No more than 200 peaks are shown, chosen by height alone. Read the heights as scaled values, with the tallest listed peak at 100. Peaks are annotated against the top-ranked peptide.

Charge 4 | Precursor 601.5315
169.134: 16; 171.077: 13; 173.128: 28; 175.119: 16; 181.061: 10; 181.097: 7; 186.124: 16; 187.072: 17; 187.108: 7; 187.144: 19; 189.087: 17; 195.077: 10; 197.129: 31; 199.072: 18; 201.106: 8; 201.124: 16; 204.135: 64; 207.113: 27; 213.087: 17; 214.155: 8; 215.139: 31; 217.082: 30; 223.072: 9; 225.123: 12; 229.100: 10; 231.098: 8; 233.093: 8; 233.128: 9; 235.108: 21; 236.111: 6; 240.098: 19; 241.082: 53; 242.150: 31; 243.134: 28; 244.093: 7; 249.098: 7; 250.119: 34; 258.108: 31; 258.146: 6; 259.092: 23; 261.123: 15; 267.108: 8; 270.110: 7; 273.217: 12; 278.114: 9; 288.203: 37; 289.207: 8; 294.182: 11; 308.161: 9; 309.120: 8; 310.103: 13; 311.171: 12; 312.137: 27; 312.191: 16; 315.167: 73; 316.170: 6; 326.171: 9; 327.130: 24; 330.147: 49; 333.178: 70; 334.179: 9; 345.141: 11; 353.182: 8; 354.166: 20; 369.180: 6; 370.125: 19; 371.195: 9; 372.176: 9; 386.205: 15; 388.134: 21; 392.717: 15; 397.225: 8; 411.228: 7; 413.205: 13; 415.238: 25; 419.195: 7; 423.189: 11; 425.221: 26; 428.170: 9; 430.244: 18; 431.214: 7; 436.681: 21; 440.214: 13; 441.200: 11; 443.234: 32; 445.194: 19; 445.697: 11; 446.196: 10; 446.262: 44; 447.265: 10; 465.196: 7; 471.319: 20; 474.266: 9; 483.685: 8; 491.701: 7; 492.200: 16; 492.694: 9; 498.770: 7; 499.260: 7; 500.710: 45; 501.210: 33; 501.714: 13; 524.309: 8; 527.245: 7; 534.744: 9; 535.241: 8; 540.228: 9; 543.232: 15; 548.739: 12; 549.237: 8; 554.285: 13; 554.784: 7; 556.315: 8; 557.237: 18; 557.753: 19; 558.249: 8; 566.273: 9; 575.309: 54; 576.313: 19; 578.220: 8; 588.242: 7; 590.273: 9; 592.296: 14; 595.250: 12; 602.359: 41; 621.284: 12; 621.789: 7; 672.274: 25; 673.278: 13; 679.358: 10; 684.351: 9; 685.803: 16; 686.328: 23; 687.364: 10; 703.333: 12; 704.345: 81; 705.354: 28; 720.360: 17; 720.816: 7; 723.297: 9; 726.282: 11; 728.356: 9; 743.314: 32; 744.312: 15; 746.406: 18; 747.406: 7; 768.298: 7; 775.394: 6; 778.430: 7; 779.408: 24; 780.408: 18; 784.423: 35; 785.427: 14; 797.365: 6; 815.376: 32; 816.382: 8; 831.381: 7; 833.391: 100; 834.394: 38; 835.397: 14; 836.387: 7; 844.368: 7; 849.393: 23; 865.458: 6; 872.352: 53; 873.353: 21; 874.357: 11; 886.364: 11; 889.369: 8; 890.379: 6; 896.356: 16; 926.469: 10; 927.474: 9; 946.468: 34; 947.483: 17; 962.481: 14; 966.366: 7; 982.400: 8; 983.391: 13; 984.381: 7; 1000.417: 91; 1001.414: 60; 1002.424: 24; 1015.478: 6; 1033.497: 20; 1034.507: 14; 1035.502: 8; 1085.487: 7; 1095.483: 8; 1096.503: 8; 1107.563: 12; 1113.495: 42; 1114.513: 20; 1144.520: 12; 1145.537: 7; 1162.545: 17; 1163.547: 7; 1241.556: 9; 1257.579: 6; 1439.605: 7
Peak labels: 173.128 is internal SL-28, 186.124 is y2-18, 187.072 is internal EG, 187.108 is y2-17, 189.087 is internal ES-28, 199.072 is internal ES-18, 201.124 is internal SL, 204.135 is y2, 214.155 is internal QL-28, 215.139 is internal LE-28, 217.082 is internal ES, 225.123 is internal LE-18, 231.098 is internal EE-28, 240.098 is internal EQ-18, 241.082 is internal EE-18, 242.150 is internal QL, 243.134 is internal LE, 249.098 is internal HE-18, 250.119 is a2, 258.108 is internal EQ, 259.092 is internal EE, 267.108 is internal HE, 278.114 is b2, 315.167 is y3-18, 316.170 is y3-18 isotope, 327.130 is internal QES-18, 333.178 is y3, 334.179 is y3 isotope, 345.141 is internal QES, 353.182 is internal EQL-18, 354.166 is internal LEE-18, 370.125 is internal EEE-18, 371.195 is internal EQL, 372.176 is internal LEE, 388.134 is internal EEE, 428.170 is b7-17^2+, 436.681 is b7^2+, 446.262 is y4, 447.265 is y4 isotope, 491.701 is b8-18^2+, 492.200 is b8-17^2+, 500.710 is b8^2+, 501.210 is b8^2+ isotope, 501.714 is b8^2+ 2nd isotope, 543.232 is b4, 548.739 is b9-17^2+, 549.237 is b9-17^2+ isotope, 575.309 is y5, 576.313 is y5 isotope, 621.284 is b10^2+, 621.789 is b10^2+ isotope, 672.274 is b5, 673.278 is b5 isotope, 685.803 is b11^2+, 686.328 is y6-18, 704.345 is y6, 705.354 is y6 isotope, 720.816 is b12-17^2+, 726.282 is b6-17, 743.314 is b6, 744.312 is b6 isotope, 815.376 is y7-18, 816.382 is y7-18 isotope, 833.391 is y7, 834.394 is y7 isotope, 835.397 is y7 2nd isotope, 872.352 is b7, 873.353 is b7 isotope, 874.357 is b7 2nd isotope, 946.468 is y8, 982.400 is b8-18, 983.391 is b8-17, 1000.417 is b8, 1001.414 is b8 isotope, 1002.424 is b8 2nd isotope, 1033.497 is y9, 1034.507 is y9 isotope, 1035.502 is y9 2nd isotope, 1095.483 is b9-18, 1113.495 is b9, 1162.545 is y10, 1163.547 is y10 isotope, 1241.556 is b10, 1439.605 is b12-18
First choice: NYQHEAEQLQESLEEEIEGK (99%)
Modified residues: none
Calculated mass: 2402.0874 Da
Share of listed intensity explained: 58%
Bonds covered: 16 of 19
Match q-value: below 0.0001
Observed mass: 2402.097 Da

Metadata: The enzyme used for digestion was trypsin. Fragmentation = HCD.